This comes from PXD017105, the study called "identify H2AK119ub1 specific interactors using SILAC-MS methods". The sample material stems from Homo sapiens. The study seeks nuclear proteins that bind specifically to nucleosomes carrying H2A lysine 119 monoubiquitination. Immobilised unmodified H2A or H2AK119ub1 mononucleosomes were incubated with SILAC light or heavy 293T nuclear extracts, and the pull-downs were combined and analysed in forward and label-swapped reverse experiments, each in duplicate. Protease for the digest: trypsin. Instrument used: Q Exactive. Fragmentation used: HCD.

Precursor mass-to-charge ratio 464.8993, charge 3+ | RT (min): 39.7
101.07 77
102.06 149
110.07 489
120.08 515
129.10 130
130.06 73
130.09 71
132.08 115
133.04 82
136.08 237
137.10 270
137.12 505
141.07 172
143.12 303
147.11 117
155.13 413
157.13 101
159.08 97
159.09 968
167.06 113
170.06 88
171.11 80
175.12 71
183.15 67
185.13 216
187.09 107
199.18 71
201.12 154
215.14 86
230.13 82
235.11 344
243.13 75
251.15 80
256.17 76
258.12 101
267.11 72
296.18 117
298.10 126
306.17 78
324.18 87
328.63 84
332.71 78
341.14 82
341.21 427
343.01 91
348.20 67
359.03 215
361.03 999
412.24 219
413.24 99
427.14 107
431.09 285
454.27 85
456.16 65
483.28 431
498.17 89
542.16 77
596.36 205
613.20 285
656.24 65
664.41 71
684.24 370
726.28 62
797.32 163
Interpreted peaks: immonium E (102.06); immonium H (110.07); immonium C(cam) (133.04); y1-H2O (137.12); y1 (155.13); a2 (159.08); immonium W (159.09); internal LAA (256.17); b5-H2O^2 (298.10); y2-NH3 (324.18); y2 (341.21); y3 (412.24); internal C(+57.02)HE (427.14); y4 (483.28); internal C(+57.02)HEA (498.17); internal DC(+57.02)HE (542.16); y5 (596.36); b5 (613.20); a6 (656.24); b6 (684.24); b7 (797.32)
ID: ADC(+57.02)HEALLAAWK(+8.01)
Assignment confidence: 99%
Other contenders: none close
PTMs: carbamidomethylation on C3 and a heavy SILAC label on K12
Chemical formula: C55[13C]6H93N15[15N]2O18S
Theoretical neutral mass: 1391.6747 Da
Share of listed intensity explained: 46%
Backbone bonds with an ion: 7 of 11
Source protein: Probable ATP-dependent RNA helicase DHX37 (DHX37, Q8IY37)
Precursor neutral mass: 1391.676 Da
Order taken from the database: A1-E5